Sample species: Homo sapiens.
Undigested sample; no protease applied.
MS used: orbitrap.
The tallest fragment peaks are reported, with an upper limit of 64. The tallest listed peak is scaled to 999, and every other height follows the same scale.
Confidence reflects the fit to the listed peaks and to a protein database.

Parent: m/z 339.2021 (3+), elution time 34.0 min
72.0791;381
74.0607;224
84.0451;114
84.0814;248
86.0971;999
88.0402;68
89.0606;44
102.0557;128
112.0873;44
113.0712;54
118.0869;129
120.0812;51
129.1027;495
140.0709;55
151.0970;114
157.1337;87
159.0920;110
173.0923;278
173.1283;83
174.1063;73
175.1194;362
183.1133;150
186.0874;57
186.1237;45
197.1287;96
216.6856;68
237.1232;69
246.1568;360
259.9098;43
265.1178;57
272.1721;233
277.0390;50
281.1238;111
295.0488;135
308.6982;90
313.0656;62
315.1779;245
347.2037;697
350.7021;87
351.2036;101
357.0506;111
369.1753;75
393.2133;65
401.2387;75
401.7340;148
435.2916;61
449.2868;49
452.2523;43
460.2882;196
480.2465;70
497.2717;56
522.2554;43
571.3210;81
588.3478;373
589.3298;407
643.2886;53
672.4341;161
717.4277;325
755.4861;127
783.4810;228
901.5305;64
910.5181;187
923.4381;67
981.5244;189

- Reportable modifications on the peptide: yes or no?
  Negative.

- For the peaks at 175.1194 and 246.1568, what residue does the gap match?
  The gap amounts to 71.0374; the matching residue is alanine (A) at residue mass 71.0371.

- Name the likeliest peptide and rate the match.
  NAIKEITAR
Probability: 99%

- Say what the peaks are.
  175.1194 is y1 +R, 246.1568 is y2 +A, 347.2037 is y3 +T, 174.1063 is y3^2, 460.2882 is y4 +I, 589.3298 is y5 +E, 717.4277 is y6 +K, 186.0874 is b2 +NA, 571.3210 is y5-18, 350.7021 is y6-17^2, 74.0607 is immonium T, 84.0451 is immonium E-18, 84.0814 is immonium K-17, 86.0971 is immonium L/I, 102.0557 is immonium E, 112.0873 is immonium R-17

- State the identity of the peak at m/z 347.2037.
  The peak at m/z 347.2037 is assigned to y3, which represents the last 3 residues (TAR), charge 1+.

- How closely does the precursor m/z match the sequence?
  The computed m/z is 339.2013; the error is therefore +2.2 ppm.

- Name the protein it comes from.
  Protein SDA1 homolog (SDAD1, Q9NVU7), residues 396 to 404.